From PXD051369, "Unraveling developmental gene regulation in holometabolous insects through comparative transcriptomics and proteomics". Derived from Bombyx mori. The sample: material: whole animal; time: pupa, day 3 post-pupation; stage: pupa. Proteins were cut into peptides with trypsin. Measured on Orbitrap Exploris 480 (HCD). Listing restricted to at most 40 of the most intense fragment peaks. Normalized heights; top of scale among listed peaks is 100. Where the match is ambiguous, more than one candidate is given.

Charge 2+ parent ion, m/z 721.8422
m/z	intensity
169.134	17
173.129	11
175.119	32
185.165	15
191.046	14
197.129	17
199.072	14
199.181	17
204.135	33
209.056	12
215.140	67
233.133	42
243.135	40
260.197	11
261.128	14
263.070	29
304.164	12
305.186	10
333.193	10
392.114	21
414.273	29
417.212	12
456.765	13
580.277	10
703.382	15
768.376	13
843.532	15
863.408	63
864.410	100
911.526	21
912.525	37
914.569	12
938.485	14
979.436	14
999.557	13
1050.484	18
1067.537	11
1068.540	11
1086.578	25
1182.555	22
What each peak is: y2 +LK (260.197); y6 (768.376); y8 +GL (938.485); y9 +E (1067.537); y10 +D (1182.555); b2 +M(+15.99)L (261.128); b2-CH4SO (197.129); a2 (233.133); y9 iso1 (1068.540)
Hits: {"M(+15.99)LDEGLSEEYLK": "highly likely, 90%"}
Theoretical neutral mass: 1441.6647 Da
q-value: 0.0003